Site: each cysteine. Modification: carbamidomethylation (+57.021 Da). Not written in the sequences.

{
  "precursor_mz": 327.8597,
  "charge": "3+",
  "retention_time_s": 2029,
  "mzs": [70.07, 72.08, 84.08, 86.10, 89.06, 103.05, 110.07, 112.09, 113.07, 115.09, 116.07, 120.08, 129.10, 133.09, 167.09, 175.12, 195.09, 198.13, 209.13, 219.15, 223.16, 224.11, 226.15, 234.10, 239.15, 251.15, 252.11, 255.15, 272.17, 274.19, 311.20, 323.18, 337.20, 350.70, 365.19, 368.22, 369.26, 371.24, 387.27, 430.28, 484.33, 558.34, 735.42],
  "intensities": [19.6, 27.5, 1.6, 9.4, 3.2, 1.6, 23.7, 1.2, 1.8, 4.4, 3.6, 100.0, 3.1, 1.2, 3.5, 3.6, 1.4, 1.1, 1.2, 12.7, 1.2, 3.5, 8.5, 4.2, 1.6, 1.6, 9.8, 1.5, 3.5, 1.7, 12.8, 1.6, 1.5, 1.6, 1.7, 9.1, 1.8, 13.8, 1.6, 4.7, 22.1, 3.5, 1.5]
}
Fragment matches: 116.07 = y1, 272.17 = y2, 371.24 = y3, 484.33 = y4, 311.20 = y5^2, 735.42 = y7, 368.22 = y7^2, 255.15 = y2-NH3, 219.15 = a2, 167.09 = internal-GH-CO, 195.09 = internal-GH, 223.16 = internal-HL-CO, 251.15 = internal-HL, 252.11 = internal-GGH, 365.19 = internal-GGHL, 369.26 = internal-LVR, 70.07 = Imm-P, 72.08 = Imm-V, 86.10 = Imm-L/I, 110.07 = Imm-H, 112.09 = Imm-R-NH3, 120.08 = Imm-F
Match: FVGGHLVRP (prob. 0.99)
Modified residues: none; Calculated mass: 980.5556 Da; Precursor mass error: +1.7 ppm; Intensity explained: 83%; Measured neutral mass: 980.557 Da; Residues whose order the peaks leave open: F1-V2

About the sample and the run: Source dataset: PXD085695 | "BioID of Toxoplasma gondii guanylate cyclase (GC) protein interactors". This sample is of Toxoplasma gondii RH origin. Recorded for this sample: strain: RH; material: tachyzoites (purified from human foreskin fibroblasts); treatment: biotin 160 µM; time: 18 h; medium: D10 medium on human foreskin fibroblasts; extract: streptavidin pull-down of biotinylated proteins, on-bead trypsin digest. Proteins were proteolysed with trypsin. Instrument for these spectra: Q Exactive.